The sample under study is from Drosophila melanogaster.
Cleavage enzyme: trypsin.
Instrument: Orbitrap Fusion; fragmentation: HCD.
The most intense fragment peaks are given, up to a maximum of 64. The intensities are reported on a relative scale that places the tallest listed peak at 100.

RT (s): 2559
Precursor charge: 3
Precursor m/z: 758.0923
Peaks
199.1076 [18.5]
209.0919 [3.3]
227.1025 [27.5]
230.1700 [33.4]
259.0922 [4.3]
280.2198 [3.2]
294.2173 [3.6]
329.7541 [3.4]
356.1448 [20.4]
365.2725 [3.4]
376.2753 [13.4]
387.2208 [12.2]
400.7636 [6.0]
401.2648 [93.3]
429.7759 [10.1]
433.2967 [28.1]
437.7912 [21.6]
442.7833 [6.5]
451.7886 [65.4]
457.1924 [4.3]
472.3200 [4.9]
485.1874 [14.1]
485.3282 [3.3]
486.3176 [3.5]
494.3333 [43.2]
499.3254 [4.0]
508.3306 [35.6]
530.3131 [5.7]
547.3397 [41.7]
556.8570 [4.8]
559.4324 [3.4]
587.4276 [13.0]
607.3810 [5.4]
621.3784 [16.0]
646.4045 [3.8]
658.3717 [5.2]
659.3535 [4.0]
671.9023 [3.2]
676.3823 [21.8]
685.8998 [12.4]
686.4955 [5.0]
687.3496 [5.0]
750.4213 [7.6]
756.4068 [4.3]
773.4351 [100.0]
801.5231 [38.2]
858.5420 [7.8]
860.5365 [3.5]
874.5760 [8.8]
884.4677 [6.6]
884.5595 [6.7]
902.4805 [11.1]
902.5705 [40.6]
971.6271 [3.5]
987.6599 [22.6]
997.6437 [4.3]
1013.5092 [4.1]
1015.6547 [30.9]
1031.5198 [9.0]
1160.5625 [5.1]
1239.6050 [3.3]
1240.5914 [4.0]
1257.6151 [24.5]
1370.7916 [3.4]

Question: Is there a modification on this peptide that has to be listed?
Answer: Yes, namely a TMT 6/10/11-plex tag on the N-terminus, a TMT 6/10/11-plex tag on K1 and a TMT 6/10/11-plex tag on K14.

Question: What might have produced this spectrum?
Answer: [TMT6plex]-K[TMT6plex]VDTIPEEEPENGK[TMT6plex]
ID confidence: high

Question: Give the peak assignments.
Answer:
  376.2753 y1+
  433.2967 y2+
  547.3397 y3+
  676.3823 y4+
  773.4351 y5+
  387.2208 y5++
  902.4805 y6+
  1031.5198 y7+
  1160.5625 y8+
  1257.6151 y9+
  587.4276 b1+
  294.2173 b1++
  686.4955 b2+
  801.5231 b3+
  401.2648 b3++
  902.5705 b4+
  451.7886 b4++
  1015.6547 b5+
  508.3306 b5++
  556.8570 b6++
  621.3784 b7++
  1370.7916 b8+
  685.8998 b8++
  750.4213 b9++
  530.3131 y3-NH3+
  658.3717 y4-H2O+
  659.3535 y4-NH3+
  756.4068 y5-NH3+
  884.4677 y6-H2O+
  1013.5092 y7-H2O+
  1239.6050 y9-H2O+
  1240.5914 y9-NH3+
  884.5595 b4-H2O+
  442.7833 b4-H2O++
  997.6437 b5-H2O+
  499.3254 b5-H2O++
  559.4324 a1+
  874.5760 a4+
  987.6599 a5+
  199.1076 internal PE-CO
  209.0919 internal PE-H2O
  227.1025 internal PE
  259.0922 internal EE
  356.1448 internal PEE
  485.1874 internal PEEE
  230.1700 tag ion

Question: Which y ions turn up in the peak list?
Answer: y1, y2, y3, y4, y5, y6, y7, y8 and y9.

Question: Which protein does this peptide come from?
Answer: Acinus, isoform A (Acn, Q9VJ12), residues 101 to 114.

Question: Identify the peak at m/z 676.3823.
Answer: Peak at m/z 676.3823, assigned y4+: the last 4 residues (ENGK), charge 1+.